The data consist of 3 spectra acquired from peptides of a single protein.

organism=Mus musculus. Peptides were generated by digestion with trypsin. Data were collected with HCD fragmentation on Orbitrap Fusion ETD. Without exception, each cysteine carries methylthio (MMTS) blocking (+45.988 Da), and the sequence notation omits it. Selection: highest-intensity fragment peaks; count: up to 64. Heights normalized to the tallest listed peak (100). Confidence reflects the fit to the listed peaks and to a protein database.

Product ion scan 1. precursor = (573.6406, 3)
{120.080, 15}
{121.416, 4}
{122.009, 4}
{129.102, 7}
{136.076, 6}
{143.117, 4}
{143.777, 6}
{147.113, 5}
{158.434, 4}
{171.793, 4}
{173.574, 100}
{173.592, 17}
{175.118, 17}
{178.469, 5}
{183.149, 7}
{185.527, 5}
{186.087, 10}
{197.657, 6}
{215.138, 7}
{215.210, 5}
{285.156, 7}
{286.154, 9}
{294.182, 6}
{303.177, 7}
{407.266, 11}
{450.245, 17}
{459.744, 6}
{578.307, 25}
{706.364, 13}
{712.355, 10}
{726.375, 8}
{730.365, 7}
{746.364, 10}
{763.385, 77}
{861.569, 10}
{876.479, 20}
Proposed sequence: VGPLLTCLLGQQFQR
Match confidence: 0.99
Peak annotations:
Imm-F 120.080
a2 129.102
y1 175.118
int. GQ 186.087
int. LT 215.138
y2-NH3 286.154
y2 303.177
y3 450.245
y4 578.307
y5 706.364
b7-H2O 712.355
b7 730.365
y6-NH3 746.364
y6 763.385
y7 876.479

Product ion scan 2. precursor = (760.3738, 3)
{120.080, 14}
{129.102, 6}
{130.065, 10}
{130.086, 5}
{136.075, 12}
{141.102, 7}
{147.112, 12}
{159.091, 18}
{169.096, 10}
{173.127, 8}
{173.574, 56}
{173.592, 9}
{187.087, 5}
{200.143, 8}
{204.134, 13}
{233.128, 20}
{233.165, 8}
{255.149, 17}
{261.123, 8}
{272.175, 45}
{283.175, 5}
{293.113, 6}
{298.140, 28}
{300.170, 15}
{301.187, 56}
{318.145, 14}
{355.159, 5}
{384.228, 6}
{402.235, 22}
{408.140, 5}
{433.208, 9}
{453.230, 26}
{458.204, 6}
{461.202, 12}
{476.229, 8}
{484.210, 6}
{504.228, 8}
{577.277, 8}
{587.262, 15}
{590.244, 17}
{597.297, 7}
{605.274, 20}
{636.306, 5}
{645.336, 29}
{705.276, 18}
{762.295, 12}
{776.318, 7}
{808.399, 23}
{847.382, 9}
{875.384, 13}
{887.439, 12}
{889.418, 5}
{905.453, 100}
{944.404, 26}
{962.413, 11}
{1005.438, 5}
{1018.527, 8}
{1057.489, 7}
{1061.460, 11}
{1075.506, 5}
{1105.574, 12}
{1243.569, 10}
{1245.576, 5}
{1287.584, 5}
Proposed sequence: WLPAEYEDGLSLPYGWTPGK
Match confidence: 0.99
Peak annotations:
y1-H2O 129.102
y1-NH3 130.086
Imm-Y 136.075
int. PA-CO 141.102
y1 147.112
Imm-W 159.091
int. PA 169.096
y2 204.134
int. PY-CO 233.128
int. PY 261.123
a2 272.175
y3-H2O 283.175
int. EY 293.113
int. PAE 298.140
b2 300.170
y3 301.187
int. PYG 318.145
y4-H2O 384.228
y4 402.235
int. YED 408.140
y8²⁺ 453.230
int. PAEY 461.202
int. PAEYE 590.244
b5 597.297
int. PYGWT 605.274
y6 645.336
int. PAEYED 705.276
y7 808.399
y8-H2O 887.439
b7 889.418
y8 905.453
y9 1018.527
b9 1061.460
y10 1105.574
b11-H2O 1243.569

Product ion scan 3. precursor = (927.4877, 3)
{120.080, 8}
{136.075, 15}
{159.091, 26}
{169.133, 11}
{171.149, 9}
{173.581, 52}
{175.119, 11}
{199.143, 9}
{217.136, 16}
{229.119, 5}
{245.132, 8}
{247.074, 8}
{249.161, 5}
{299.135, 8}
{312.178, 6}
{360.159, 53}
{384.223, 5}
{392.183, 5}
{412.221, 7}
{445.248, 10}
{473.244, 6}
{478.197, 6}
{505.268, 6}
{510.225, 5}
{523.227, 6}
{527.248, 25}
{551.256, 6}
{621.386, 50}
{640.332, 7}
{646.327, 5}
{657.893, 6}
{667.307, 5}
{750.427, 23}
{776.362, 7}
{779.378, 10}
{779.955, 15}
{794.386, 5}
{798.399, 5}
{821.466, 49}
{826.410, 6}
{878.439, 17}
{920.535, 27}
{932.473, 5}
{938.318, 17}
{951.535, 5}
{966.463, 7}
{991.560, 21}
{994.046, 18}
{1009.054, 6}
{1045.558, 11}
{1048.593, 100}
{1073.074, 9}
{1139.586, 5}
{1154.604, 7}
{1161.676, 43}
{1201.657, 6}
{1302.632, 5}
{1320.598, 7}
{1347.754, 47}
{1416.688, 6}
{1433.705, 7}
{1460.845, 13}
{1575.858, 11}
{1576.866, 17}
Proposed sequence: LMDLYGTPSNIDIWLGAVAEPLVHR
Match confidence: 0.99
Peak annotations:
Imm-Y 136.075
Imm-W 159.091
y1 175.119
a2 217.136
int. DL 229.119
b2 245.132
int. MD 247.074
int. PSN 299.135
y2 312.178
b3 360.159
int. DLY 392.183
int. PSNI 412.221
a4 445.248
b4 473.244
int. MDLY 523.227
int. PSNID 527.248
y5 621.386
int. PSNIDI 640.332
y6 750.427
b7-H2O 776.362
b7 794.386
y7 821.466
y8 920.535
y9 991.560
y18²⁺ 994.046
y10 1048.593
y20²⁺ 1073.074
y21²⁺ 1154.604
y11 1161.676
b12 1320.598
y12 1347.754
b13-NH3 1416.688
b13 1433.705
y13 1460.845
y14 1575.858
y14+i 1576.866

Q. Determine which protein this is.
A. Lactoperoxidase (Lpo, Q5SW46).

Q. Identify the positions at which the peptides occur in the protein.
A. WLPAEYEDGLSLPYGWTPGK (161-180), LMDLYGTPSNIDIWLGAVAEPLVHR (595-619), VGPLLTCLLGQQFQR (622-636).

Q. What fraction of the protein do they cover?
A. Residue count: 60 covered of 710 total (8%).